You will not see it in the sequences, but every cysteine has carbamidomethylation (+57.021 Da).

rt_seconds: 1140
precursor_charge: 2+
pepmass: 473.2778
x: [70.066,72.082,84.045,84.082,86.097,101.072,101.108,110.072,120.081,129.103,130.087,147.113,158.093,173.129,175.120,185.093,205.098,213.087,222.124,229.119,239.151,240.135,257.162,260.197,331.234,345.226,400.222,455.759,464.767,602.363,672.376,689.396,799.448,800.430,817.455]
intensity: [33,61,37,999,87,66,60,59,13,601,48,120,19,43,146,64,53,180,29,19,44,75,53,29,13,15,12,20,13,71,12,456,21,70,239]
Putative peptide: KQSGSLAVR
Match confidence: very strong, 99%
Modified residues: none | Precursor mass error: +0.8 ppm | Share of listed intensity explained: 66% | Cleavages seen: 5 of 8
Marked peaks: immonium V (72.082), immonium Q-NH3 (84.045), immonium K-NH3 (84.082), immonium L/I (86.097), immonium Q (101.072), a1 (101.108), y1-NH3 (158.093), y1 (175.120), b2-H2O (239.151), b2-NH3 (240.135), b2 (257.162), y3 (345.226), y8-H2O++ (400.222), precursor-NH3++ (464.767), y6 (602.363), y7 (689.396), y8-H2O (799.448), y8-NH3 (800.430), y8 (817.455)

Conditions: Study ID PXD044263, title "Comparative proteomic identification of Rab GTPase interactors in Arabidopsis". Species of origin: Arabidopsis thaliana. Sample conditions: strain: Col-0; material: roots; treatment: naphthyl acetic acid; dose: 5 µM; time: 3 days after treatment (17 days growth); medium: 0.3x Murashige and Skoog, 1% sucrose, liquid; extract: anti-GFP co-immunoprecipitation of crosslinked microsomes. The sample was digested using trypsin. MS used: Q Exactive.